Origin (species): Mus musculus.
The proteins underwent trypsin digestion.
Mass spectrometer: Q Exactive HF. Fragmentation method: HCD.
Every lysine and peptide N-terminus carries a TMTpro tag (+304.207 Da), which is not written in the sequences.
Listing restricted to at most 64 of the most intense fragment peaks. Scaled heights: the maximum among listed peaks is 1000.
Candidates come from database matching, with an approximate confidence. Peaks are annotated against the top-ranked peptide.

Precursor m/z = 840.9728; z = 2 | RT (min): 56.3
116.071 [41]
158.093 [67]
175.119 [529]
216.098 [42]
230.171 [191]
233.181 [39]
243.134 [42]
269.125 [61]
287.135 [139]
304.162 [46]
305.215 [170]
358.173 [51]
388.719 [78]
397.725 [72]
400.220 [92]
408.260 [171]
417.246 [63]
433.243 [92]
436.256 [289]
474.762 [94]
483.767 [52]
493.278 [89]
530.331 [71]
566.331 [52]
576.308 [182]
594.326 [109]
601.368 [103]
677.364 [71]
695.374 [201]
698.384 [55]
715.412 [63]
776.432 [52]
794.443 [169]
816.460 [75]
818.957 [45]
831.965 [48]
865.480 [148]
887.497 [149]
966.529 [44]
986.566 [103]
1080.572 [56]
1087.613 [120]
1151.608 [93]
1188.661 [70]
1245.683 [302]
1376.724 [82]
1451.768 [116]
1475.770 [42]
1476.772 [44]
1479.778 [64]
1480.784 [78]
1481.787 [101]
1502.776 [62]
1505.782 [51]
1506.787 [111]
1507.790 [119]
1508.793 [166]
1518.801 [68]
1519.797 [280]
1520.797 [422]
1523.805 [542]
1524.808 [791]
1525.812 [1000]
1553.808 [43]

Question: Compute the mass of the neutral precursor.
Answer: 1679.931 Da, obtained as 2 × (m/z − 1.00728).

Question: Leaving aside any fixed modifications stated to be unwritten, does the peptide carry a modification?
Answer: No modification to report.

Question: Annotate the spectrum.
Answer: 158.093 y1-NH3; 175.119 y1; 216.098 int TN; 243.134 int LE; 287.135 y2-NH3; 304.162 y2; 305.215 intact tag; 358.173 int ATNA; 400.220 y3-NH3; 408.260 a1; 417.246 y3; 436.256 b1; 493.278 b2; 530.331 y4; 566.331 a3; 594.326 b3; 601.368 y5; 677.364 b4-H2O; 695.374 b4; 698.384 y6-NH3; 715.412 y6; 776.432 b5-H2O; 794.443 b5; 816.460 y7; 831.965 prec-H2O²⁺; 865.480 b6; 887.497 y8; 966.529 b7; 986.566 y9; 1080.572 b8; 1087.613 y10; 1151.608 b9; 1188.661 y11; 1245.683 y12

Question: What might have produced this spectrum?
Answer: MGTTVATNALLER (0.99)

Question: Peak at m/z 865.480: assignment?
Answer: m/z 865.480 is identified as b6, representing the first 6 residues (MGTTVA), charge 1+.

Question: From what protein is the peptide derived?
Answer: 5-oxoprolinase (Oplah, Q8K010), residues 79 to 91.

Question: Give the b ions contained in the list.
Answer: b1, b2, b3, b4, b5, b6, b7, b8 and b9.